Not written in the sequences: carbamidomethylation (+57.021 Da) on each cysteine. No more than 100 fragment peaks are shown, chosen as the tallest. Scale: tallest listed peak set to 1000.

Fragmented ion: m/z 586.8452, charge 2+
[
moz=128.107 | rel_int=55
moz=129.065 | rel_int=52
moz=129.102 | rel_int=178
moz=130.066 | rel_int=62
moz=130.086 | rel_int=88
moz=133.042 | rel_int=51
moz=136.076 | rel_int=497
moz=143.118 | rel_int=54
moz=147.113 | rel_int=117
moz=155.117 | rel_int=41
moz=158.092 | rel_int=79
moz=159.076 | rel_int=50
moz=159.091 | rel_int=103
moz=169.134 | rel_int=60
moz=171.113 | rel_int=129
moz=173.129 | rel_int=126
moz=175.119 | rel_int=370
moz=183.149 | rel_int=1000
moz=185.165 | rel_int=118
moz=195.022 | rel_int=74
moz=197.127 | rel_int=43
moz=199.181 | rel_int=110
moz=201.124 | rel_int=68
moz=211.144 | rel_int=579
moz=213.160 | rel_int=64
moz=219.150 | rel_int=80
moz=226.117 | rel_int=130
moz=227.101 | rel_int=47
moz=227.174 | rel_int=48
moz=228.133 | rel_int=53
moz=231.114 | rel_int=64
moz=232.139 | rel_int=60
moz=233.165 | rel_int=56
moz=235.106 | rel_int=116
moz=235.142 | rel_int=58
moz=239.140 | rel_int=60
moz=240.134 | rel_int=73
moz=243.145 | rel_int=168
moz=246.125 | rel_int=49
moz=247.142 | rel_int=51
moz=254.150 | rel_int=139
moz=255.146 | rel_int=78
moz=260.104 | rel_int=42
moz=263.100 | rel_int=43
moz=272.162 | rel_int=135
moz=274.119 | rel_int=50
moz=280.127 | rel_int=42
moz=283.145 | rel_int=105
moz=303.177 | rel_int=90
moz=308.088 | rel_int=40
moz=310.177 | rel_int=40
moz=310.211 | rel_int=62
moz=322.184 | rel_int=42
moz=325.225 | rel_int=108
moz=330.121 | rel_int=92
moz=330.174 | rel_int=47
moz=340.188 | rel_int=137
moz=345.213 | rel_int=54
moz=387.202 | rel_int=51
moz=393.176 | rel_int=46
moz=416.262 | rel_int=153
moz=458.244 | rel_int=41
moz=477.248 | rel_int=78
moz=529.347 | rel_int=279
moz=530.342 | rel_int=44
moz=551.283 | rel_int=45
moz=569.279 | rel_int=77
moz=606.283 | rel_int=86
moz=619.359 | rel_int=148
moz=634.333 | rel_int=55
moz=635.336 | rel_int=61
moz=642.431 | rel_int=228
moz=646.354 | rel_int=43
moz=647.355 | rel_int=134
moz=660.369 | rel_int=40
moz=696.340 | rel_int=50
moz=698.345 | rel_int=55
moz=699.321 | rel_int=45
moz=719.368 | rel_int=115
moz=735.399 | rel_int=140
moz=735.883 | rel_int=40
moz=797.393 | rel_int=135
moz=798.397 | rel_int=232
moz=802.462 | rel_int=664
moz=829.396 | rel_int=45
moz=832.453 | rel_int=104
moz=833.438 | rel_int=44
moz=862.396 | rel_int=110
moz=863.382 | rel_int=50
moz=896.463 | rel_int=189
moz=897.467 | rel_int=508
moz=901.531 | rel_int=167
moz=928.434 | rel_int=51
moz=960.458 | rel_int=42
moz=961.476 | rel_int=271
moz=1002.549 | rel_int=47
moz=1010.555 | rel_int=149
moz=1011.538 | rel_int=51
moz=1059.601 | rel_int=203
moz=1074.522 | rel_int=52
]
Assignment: IGTVCILLAGR
Reliability: 99%
PTMs: only the fixed ones | Monoisotopic mass: 1171.6747 Da | Share of listed intensity explained: 24% | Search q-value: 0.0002
Peak annotations:
* 133.04 = C(cam) immonium
* 143.12 = a_2
* 158.09 = y_1-NH3
* 171.11 = b_2
* 175.12 = y_1
* 232.14 = y_2
* 254.15 = b_3-H2O
* 272.16 = b_3
* 303.18 = y_3
* 416.26 = y_4
* 529.35 = y_5
* 642.43 = y_6
* 802.46 = y_7
* 901.53 = y_8
* 1059.60 = y_10

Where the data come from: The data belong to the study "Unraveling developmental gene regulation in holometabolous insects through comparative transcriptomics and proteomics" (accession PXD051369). The origin of the sample is Bombyx mori. Conditions of this sample: material: whole animal; time: egg, freshly laid (white); stage: egg. The proteins were cleaved with trypsin. The instrument was Orbitrap Exploris 480, and the fragmentation method was HCD.